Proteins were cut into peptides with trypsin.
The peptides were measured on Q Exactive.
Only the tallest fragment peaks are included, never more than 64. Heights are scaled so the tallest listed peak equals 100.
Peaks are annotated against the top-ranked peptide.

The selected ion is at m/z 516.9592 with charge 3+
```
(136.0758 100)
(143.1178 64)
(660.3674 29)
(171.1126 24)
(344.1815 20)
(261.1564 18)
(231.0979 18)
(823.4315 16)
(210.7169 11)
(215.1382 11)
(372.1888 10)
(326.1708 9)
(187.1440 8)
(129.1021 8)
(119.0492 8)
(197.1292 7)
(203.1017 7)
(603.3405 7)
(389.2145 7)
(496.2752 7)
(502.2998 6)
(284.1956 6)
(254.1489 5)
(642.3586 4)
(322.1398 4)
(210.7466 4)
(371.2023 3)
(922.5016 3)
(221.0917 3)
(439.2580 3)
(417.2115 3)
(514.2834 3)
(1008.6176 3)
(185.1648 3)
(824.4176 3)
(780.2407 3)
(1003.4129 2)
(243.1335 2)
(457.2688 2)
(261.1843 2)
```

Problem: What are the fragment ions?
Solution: y2 +NK at 261.1564; y3 +Q at 389.2145; y4 +L at 502.2998; y5 +T at 603.3405; y6 +G at 660.3674; y7 +Y at 823.4315; y8 +V at 922.5016; b2 +GL at 171.1126; b3 +L at 284.1956; b5 +TE at 514.2834; y1-18 at 129.1021; y3-18 at 371.2023; y3-17 at 372.1888; y6-18 at 642.3586; b5-18 at 496.2752; a2 at 143.1178; int. LT-28 at 187.1440; int. LT-18 at 197.1292; int. TE-28 at 203.1017; int. LT at 215.1382; int. YG at 221.0917; int. TE at 231.0979; int. EL at 243.1335; int. YGT at 322.1398; int. LTE-18 at 326.1708; int. LTE at 344.1815; int. LLTE at 457.2688; imm(Y) at 136.0758

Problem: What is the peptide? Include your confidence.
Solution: GLLTELVYGTLQNK (confidence 0.99)

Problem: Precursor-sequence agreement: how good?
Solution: The theoretical value, m/z 516.9592, yields a relative error of -0.1 ppm.

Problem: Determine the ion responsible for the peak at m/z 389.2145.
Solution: Peak at m/z 389.2145, assigned y3: the last 3 residues (QNK), charge 1+.